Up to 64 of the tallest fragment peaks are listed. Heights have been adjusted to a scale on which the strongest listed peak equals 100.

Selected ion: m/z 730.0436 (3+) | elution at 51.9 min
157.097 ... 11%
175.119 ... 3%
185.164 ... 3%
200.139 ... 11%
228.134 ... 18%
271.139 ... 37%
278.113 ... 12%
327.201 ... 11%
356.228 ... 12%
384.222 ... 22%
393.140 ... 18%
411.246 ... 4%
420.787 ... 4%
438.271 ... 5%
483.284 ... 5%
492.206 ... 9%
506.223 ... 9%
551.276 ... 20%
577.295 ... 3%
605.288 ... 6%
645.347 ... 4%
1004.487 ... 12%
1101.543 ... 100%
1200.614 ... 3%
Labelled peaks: y1 +R at 175.12; y3 +VH at 411.25; y5 +AY at 645.35; y9 at 1004.49; y10 +P at 1101.54; y10 2+ at 551.28; y11 +V at 1200.61; b2 +GV at 157.10; b3 +N at 271.14; b4 +L at 384.22; b5 +V at 483.28; a4 at 356.23; internal NL-CO at 200.14; internal NL at 228.13; internal NY at 278.11; internal VNL at 327.20; internal NYD at 393.14; internal NYDV at 492.21; internal INYD at 506.22
Rank 1: GVNLVINYDVPGSSQAYVHR
Est. probability: 99%
Also possible: none in contention
Mods: none
Elemental formula: C97H150N28O30
Error: +0.8 ppm
Explained intensity: 94%
Bonds covered: 10 of 19
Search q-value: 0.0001
Source protein: ATP-dependent RNA helicase ROK1 (ROK1, P45818)
Protein positions: 440-459
Neutral mass: 2187.109 Da
Order not fixed by the main ion series: G1-V2, I6-D9, G12-Q15, A16-Y17, V18-H19

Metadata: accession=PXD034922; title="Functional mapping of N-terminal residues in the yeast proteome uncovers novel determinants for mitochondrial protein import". Species sampled: Saccharomyces cerevisiae. The sample: strain: BY4741; material: cells; genotype: NAT3-protein A tagged; treatment: bait Nat3p (NatB); extract: IgG affinity purification of translating ribosomes (sel-TRAP). Proteins were subjected to digestion with trypsin. Note that the data were acquired on Q Exactive with HCD fragmentation.